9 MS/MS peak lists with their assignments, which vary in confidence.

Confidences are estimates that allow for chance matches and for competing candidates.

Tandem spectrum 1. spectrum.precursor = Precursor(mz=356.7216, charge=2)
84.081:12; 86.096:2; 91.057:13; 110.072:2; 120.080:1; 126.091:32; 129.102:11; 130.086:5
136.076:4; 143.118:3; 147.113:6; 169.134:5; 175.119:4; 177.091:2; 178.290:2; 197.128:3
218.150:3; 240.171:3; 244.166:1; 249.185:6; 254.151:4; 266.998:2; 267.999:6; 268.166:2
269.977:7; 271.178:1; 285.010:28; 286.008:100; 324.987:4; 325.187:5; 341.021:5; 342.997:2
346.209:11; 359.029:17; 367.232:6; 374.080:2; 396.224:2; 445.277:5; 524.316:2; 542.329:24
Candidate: K[+42.0106]PVGAAK
Estimated probability: 85%
Explained intensity: 35%
Fragment matches: imm. K-NH3 84.081; imm. K(ac)-NH3 126.091; y1-H2O 129.102; y1-NH3 130.086; a1 143.118; y1 147.113; y2 218.150; a2 240.171; b2 268.166; y3-H2O 271.178; y4 346.209; b3 367.232; y5 445.277; y6 542.329

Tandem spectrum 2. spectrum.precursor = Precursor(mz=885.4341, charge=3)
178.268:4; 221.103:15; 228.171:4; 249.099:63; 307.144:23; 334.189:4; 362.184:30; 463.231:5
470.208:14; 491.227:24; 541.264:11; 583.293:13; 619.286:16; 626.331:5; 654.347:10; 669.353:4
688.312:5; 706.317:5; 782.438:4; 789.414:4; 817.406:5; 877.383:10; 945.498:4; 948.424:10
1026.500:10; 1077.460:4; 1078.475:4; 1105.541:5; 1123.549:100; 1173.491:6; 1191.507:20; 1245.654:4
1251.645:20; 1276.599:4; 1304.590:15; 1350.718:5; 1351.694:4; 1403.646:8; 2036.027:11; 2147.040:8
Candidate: no peptide assigned

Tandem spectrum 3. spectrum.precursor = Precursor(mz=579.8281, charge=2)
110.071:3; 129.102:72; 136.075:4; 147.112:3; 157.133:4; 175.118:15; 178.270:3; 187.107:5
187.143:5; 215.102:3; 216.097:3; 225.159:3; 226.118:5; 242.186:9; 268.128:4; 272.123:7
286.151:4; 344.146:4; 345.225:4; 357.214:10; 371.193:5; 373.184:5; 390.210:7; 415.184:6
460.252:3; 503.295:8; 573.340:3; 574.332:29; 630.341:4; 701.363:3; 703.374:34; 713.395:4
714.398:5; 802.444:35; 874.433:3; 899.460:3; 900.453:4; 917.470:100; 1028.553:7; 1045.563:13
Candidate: LKDVEALSQR
Estimated probability: 99%
Explained intensity: 66% | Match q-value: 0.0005 | Specificity: one end was not made by the enzyme
Fragment matches: y1 175.118; internal DV-CO 187.107; internal DV 215.102; internal SQ 216.097; b2-NH3 225.159; b2 242.186; y2-NH3 286.151; internal DVE 344.146; b3 357.214; y3-NH3 373.184; y3 390.210; internal DVEA 415.184; y4 503.295; y5 574.332; y6 703.374; y7 802.444; y8-H2O 899.460; y8 917.470; y9 1045.563

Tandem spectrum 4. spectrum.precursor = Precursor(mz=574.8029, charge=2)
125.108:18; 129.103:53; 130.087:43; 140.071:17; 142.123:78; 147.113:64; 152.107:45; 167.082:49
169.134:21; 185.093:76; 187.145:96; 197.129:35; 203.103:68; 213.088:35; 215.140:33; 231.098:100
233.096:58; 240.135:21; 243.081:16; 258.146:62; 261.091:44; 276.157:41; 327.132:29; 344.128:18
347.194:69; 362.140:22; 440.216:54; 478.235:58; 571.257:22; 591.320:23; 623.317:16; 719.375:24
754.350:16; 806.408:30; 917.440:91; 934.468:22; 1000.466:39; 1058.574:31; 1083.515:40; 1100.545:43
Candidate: TLQSQLMAEK
Estimated probability: 99%
Explained intensity: 43% | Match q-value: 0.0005 | Specificity: one end was not made by the enzyme
Fragment matches: y1-H2O 129.103; y1-NH3 130.087; y1 147.113; a2 187.145; b2-H2O 197.129; b2 215.140; y2-H2O 258.146; y2 276.157; y3 347.194; y4 478.235; y5 591.320; y6 719.375; y7 806.408; y8-NH3 917.440; y8 934.468

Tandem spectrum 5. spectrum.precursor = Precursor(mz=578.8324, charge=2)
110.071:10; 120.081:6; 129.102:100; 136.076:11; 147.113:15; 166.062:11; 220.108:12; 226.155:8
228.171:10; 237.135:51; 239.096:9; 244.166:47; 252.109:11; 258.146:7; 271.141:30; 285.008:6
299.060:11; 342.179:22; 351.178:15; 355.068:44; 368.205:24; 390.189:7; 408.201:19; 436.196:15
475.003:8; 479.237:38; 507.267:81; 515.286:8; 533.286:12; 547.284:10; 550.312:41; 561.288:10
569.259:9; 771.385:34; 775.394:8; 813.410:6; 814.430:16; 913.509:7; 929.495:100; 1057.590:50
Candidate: unknown

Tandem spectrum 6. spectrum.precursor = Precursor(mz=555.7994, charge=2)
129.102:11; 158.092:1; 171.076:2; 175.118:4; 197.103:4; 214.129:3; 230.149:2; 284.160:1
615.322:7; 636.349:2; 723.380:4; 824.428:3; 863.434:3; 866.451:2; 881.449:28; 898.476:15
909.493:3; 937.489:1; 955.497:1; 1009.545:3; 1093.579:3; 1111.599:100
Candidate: TKGTSSFGK[+42.0106]R
Estimated probability: 80%
Fragment matches: y1-NH3 158.092; y1 175.118; b2 230.149; y5 636.349; y6 723.380; y7 824.428; y8-H2O 863.434; y8 881.449; y9 1009.545

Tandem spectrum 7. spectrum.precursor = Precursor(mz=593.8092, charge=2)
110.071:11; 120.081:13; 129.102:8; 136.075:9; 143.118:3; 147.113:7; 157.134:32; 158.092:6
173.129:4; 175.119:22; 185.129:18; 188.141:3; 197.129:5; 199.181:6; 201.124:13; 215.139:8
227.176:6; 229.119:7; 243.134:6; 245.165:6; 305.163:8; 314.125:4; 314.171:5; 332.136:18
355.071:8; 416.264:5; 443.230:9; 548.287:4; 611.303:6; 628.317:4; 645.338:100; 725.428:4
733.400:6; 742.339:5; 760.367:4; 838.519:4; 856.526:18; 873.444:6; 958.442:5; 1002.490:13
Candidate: ALELDPN[-17.0265]LYR
Estimated probability: 70%
Fragment matches: imm. Y 136.075; a2 157.134; y1-NH3 158.092; y1 175.119; b2 185.129; internal LD-CO 201.124; internal LE-CO 215.139; internal LD 229.119; internal LE 243.134; b3 314.171; y4 548.287; y5 645.338; y6 760.367; y7 873.444; y8 1002.490

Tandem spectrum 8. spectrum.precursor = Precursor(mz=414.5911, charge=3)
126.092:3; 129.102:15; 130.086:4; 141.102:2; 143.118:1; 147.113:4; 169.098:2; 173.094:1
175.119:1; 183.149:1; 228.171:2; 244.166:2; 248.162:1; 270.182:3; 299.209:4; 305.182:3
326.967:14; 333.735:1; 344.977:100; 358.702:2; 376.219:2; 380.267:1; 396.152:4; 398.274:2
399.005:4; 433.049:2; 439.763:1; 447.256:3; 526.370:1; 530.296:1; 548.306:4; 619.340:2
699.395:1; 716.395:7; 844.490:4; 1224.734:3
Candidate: KVK[+42.0106]KPATAAGTK
Estimated probability: 40%
Not ruled out: [+42.0106]-KVKKPATAAGTK (confidence 35%); K[+42.0106]VKKPATAAGTK (confidence 15%)
These differ only in where the modification sits.
Fragment matches for the leading candidate: imm. K(ac)-NH3 126.092; y1-H2O 129.102; y1-NH3 130.086; imm. K(ac) 143.118; y1 147.113; b2 228.171; y2 248.162; y3 305.182; y8 2+ 358.702; y4 376.219; b3-H2O 380.267; b3 398.274; y5 447.256; b4 526.370; y6-H2O 530.296; y6 548.306; y7 619.340; y8 716.395; y9 844.490

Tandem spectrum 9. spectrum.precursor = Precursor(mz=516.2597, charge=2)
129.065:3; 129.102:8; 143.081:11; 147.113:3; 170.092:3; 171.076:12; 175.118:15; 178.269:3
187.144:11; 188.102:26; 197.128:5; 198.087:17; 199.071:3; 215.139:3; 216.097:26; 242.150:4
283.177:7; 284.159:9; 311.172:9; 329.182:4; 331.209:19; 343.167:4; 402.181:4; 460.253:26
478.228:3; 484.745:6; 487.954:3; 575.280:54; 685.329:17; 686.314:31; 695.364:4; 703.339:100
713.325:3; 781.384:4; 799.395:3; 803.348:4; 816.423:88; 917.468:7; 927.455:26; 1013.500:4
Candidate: NTLQDEK[+27.9949]R
Estimated probability: 90%
Explained intensity: 79% | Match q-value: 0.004
Fragment matches: y1 175.118; internal TL-CO 187.144; a2 188.102; internal TL-H2O 197.128; b2-H2O 198.087; b2-NH3 199.071; internal TL 215.139; b2 216.097; internal LQ 242.150; b3-H2O 311.172; b3 329.182; y2 331.209; y5-H2O 2+ 343.167; y3 460.253; y4 575.280; y5-H2O 685.329; y5-NH3 686.314; y5 703.339; y6-NH3 799.395; y6 816.423; y7 917.468

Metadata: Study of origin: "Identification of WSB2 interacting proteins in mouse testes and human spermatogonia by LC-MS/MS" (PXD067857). The study's record names Homo sapiens and Mus musculus. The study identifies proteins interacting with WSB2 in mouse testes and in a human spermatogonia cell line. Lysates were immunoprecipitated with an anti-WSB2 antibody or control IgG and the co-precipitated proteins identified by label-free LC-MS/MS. Cleaved with trypsin. Spectra from Orbitrap Fusion Lumos. Fragment m/z values are singly charged equivalents where a charge could be assigned, and as recorded otherwise.